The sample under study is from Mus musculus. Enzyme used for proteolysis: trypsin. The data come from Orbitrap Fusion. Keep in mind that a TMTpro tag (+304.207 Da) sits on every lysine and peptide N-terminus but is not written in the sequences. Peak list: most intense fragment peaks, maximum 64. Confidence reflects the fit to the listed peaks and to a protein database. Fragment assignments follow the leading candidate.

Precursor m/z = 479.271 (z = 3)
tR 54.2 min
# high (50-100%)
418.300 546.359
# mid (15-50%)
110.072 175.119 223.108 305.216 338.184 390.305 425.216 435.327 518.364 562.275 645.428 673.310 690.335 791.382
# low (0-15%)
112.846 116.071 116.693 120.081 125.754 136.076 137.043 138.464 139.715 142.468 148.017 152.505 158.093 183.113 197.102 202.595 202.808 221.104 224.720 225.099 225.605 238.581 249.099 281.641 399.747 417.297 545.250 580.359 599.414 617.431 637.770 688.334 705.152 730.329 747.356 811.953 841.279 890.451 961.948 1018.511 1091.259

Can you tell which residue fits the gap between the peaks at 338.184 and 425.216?
With a residue mass of 87.032, serine (S) matches the gap of 87.032.

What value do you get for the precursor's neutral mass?
1434.791 Da, the result of (m/z minus 1.00728) times 3.

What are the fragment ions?
175.119	y1
338.184	y2
425.216	y3
562.275	y4
281.641	y4^2
690.335	y5
791.382	y6
890.451	y7
1018.511	y8
418.300	b1
546.359	b2
645.428	b3
158.093	y1-NH3
545.250	y4-NH3
673.310	y5-NH3
390.305	a1
518.364	a2
617.431	a3
197.102	int HS-CO
225.099	int HS
110.072	H immonium
136.076	Y immonium
305.216	cleaved tag

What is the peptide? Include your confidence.
1. LQVTQHSYR [0.99]

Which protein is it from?
Phosphatidylinositol 4,5-bisphosphate 5-phosphatase A (Inpp5j, P59644), residues 700 to 708.

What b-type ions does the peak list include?
b1, b2 and b3.